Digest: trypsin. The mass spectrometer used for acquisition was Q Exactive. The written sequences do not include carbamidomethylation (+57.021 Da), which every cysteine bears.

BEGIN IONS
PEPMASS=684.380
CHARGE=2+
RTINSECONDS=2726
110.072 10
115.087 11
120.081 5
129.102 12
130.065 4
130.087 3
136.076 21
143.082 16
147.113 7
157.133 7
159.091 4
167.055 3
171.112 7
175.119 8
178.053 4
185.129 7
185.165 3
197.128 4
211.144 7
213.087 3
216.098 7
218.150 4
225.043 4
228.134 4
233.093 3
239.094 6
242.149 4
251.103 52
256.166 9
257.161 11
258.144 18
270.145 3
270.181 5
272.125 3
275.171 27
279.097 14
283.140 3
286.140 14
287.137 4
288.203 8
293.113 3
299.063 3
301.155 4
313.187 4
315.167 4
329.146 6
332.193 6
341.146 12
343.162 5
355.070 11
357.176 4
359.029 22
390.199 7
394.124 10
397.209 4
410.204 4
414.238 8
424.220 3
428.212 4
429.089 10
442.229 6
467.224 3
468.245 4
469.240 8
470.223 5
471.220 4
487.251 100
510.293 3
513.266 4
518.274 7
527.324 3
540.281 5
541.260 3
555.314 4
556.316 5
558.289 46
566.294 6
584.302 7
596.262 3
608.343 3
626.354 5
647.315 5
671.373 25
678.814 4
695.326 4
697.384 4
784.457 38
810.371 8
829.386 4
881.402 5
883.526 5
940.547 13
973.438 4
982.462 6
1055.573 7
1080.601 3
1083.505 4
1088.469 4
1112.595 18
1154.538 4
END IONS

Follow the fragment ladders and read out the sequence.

Precursor m/z 684.380 at 2+ works out to 1366.745 Da neutral mass.

The y series goes from the C-terminus, and its starting value is water plus a proton (19.018):
y1 147.113: +128.095 = K
y2 275.171: +128.058 = Q
y3 390.199: +115.028 = D
y4 487.251: +97.052 = P
y5 558.289: +71.038 = A
y6 671.373: +113.084 = L/I
y7 784.457: +113.084 = L/I
y8 883.526: +99.069 = V
y9 940.547: +57.021 = G
y10 1055.573: +115.026 = D
y11 1112.595: +57.022 = G
How far from the last y ion to MH+? 255.16 = possibly R + V

b series, reading in from the N-terminus, initial value a proton (1.007):
b2 143.082: +142.075 = possibly A + A
b3 256.166: +113.084 = L/I
b4 313.187: +57.021 = G
b5 428.212: +115.025 = D
b 584.302: +156.090 = possibly R, or G + V
b 697.384: +113.082 = L/I

Combined: {142.075}LGDGVLLAPDQK. These steps give only the mass of each gap. Read L as L or I.

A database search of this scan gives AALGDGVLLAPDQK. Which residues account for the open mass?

142.075: AA, 142.074 by calculation
Calculated mass 1366.746 Da; observed 1366.745 Da.

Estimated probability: 99%
Annotated peaks: 487.251 -> y4, 558.289 -> y5, 784.457 -> y7, 275.171 -> y2, 671.373 -> y6, 1112.595 -> y11, 258.144 -> y2-NH3, 143.082 -> b2, 286.140 -> int LGD, 940.547 -> y9, 129.102 -> y1-H2O, 341.146 -> int PDQ, 115.087 -> a2, 257.161 -> y2-H2O, 256.166 -> b3, 469.240 -> y4-H2O, 584.302 -> b7, 390.199 -> y3, 1055.573 -> y10, 171.112 -> int LG, 147.113 -> y1, 185.129 -> int AL, 157.133 -> int AL-CO, 566.294 -> b7-H2O, 329.146 -> int GDGV, 540.281 -> y5-H2O, 883.526 -> y8, 270.181 -> int GVL, 470.223 -> y4-NH3, 343.162 -> int LGDG, 357.176 -> int ALGD, 313.187 -> b4, 428.212 -> b5, 697.384 -> b8, 242.149 -> int ALG, 410.204 -> b5-H2O, 397.209 -> int LAPD, 272.125 -> int DGV, 130.087 -> y1-NH3, 467.224 -> b6-H2O, 541.260 -> y5-NH3, 213.087 -> int PD
Probable second peptide in the scan: TNATTWVNCFR, 2+, precursor 685.32. Ions: 175.119 -> y1, 216.098 -> b2, 287.137 -> b3, 596.262 -> y4, 695.326 -> y5, 982.462 -> y7, 1083.505 -> y8, 1154.538 -> y9